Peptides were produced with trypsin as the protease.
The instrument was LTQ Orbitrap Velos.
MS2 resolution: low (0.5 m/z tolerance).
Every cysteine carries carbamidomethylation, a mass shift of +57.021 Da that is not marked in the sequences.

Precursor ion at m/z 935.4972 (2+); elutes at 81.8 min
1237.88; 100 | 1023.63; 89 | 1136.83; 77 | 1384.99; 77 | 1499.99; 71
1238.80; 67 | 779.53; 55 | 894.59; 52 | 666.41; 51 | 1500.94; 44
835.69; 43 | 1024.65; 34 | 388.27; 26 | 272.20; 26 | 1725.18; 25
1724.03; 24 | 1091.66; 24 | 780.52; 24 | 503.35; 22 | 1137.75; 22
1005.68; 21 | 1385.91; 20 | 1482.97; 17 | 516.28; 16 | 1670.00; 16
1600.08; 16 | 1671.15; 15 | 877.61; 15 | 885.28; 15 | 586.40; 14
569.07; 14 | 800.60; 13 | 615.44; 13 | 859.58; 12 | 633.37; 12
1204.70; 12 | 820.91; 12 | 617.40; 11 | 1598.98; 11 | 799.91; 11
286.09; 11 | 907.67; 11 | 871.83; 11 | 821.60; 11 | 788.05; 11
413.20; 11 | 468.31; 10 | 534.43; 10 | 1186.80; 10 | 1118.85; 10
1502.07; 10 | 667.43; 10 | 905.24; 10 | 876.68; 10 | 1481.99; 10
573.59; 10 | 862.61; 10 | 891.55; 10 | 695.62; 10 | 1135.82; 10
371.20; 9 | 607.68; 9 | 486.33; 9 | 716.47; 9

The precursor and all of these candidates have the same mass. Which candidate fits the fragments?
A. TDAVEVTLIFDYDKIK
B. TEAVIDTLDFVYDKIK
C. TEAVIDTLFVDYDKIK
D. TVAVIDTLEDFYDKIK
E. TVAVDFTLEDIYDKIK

Choose E, TVAVDFTLEDIYDKIK. The counts of b and y ions that match are 11 for A, 9 for B, 9 for C, 15 for D and 25 for E.

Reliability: high
Fragment ions: [(272.20, "b3"), (371.20, "b4"), (388.27, "y3"), (468.31, "b5-H2O"), (486.33, "b5"), (503.35, "y4"), (569.07, "y9(2+)"), (615.44, "b6-H2O"), (633.37, "b6"), (666.41, "y5"), (667.43, "y5+i"), (716.47, "b7-H2O"), (779.53, "y6"), (780.52, "y6+i"), (835.69, "y14(2+)"), (862.61, "b15(2+)"), (877.61, "y7-NH3"), (885.28, "y15(2+)"), (894.59, "y7"), (1005.68, "y8-H2O"), (1023.63, "y8"), (1024.65, "y8+i"), (1091.66, "b10"), (1136.83, "y9"), (1137.75, "y9+i"), (1186.80, "b11-H2O"), (1204.70, "b11"), (1237.88, "y10"), (1238.80, "y10+i"), (1384.99, "y11"), (1385.91, "y11+i"), (1482.97, "b13 or y12-NH3"), (1499.99, "y12"), (1500.94, "y12+i"), (1598.98, "y13"), (1670.00, "y14"), (1671.15, "y14+i"), (1724.03, "b15"), (1725.18, "b15+i")]